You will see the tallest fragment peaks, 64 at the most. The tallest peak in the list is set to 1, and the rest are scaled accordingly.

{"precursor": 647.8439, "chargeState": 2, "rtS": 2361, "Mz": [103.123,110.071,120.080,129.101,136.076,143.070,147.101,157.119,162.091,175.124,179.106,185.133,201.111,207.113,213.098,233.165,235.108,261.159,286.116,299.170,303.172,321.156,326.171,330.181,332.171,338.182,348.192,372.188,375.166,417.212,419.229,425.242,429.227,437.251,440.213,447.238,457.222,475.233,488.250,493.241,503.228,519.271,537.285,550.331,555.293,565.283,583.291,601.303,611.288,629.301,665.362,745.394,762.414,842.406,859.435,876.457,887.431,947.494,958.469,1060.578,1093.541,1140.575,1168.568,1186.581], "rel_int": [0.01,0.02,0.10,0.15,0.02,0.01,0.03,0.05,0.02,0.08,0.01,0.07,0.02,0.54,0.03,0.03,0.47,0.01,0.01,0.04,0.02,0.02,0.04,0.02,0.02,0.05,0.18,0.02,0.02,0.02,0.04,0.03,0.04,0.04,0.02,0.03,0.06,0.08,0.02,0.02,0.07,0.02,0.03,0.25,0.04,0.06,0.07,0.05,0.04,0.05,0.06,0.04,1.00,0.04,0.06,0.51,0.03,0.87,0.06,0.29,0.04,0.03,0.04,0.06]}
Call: SFIANPDLVYR
ID confidence: very high, 99%
Other candidates: nothing close
Precursor error: +1.2 ppm | Explained intensity: 75% | Precursor neutral mass: 1293.673 Da
Peaks accounted for:
120.080: Imm-F
136.076: Imm-Y
207.113: a2
233.165: internal-FI-CO
235.108: b2
261.159: internal-FI
299.170: internal-IAN
321.156: y2-NH3
326.171: internal-PDL
330.181: b3-H2O
338.182: y2
348.192: b3
419.229: b4
425.242: internal-PDLV
437.251: y3
440.213: internal-NPDL
550.331: y4
665.362: y5
745.394: y6-NH3
762.414: y6
859.435: y7-NH3
876.457: y7
947.494: y8
1060.578: y9

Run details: The peptides come from proteins digested with trypsin.